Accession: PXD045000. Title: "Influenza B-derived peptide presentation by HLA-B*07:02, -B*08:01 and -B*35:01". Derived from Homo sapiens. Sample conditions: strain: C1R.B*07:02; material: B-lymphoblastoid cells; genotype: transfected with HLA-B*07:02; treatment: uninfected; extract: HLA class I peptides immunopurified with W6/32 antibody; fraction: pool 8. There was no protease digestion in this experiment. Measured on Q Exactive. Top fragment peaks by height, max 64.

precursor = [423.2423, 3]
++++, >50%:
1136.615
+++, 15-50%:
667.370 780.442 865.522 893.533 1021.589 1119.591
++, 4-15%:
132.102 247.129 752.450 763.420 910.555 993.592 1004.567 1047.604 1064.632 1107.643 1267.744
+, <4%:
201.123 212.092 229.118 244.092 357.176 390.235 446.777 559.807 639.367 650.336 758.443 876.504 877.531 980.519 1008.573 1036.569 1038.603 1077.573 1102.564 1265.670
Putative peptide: RPRQEIIQDL [99%]
Molecular formula: C54H94N18O17
Monoisotopic mass: 1266.7044 Da
Precursor mass error: +0.5 ppm
From protein: Protein argonaute-3 (AGO3, Q9H9G7)
Position in protein: 634-643
Order not shown by the fragments: R1-E5
Peak identities: 132.102 is y(1), 247.129 is y(2), 667.370 is b(5), 780.442 is b(6), 893.533 is b(7), 1021.589 is b(8), 1136.615 is b(9), 229.118 is y(2)-H2O, 357.176 is y(3)-H2O, 650.336 is b(5)-NH3, 763.420 is b(6)-NH3, 876.504 is b(7)-NH3, 1004.567 is b(8)-NH3, 1119.591 is b(9)-NH3, 559.807 is b(9)-H2O^2, 639.367 is a(5), 752.450 is a(6), 993.592 is a(8), 244.092 is int. QD